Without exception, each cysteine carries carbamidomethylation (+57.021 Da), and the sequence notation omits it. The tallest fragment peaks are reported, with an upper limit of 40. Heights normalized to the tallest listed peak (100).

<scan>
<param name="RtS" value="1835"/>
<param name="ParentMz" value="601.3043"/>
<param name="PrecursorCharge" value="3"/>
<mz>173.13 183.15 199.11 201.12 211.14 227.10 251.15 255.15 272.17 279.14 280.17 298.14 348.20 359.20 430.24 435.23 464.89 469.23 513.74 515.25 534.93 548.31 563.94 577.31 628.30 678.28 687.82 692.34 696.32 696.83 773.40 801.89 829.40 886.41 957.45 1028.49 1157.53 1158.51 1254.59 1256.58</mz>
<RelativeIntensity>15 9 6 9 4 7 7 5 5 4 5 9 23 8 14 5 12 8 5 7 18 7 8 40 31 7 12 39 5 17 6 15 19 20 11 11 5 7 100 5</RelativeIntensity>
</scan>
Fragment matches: a2 = 173.13, PL-CO internal = 183.15, PE-CO internal = 199.11, b2 = 201.12, PL internal = 211.14, PE internal = 227.10, LH internal = 251.15, y2-NH3 = 255.15, y2 = 272.17, b3-H2O = 280.17, PEA internal = 298.14, PLH internal = 348.20, y3 = 359.20, y4 = 430.24, SPLH internal = 435.23, b5 = 548.31, y5 = 577.31, y6 = 692.34, y13²⁺ = 696.32, y7 = 829.40, y8 = 886.41, y9 = 957.45, y10 = 1028.49, y11 = 1157.53, y12 = 1254.59
Leading candidate: LSPLHPEAAGHDFASPR
Chance of being right: 99%
PTMs: none
Formula: C80H120N24O24
Error: +0.2 ppm
Matched intensity: 71%
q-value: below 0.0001
Species: Sordaria macrospora
Observed mass: 1800.891 Da
Residues whose order the peaks leave open: L1-S2, P3-L4, P16-R17

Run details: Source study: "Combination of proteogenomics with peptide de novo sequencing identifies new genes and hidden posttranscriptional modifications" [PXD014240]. The sample was sourced from Sordaria macrospora. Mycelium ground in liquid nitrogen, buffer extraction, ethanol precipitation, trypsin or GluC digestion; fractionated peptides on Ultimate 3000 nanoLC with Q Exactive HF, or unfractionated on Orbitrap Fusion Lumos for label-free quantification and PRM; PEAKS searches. Conditions of this sample: strain: R19027 (wild type); genotype: wild type; genome: PRJNA391581; material: mycelium; time: 7 days; medium: BMM liquid medium; method: trypsin digestion, pH 8. The proteins underwent trypsin digestion.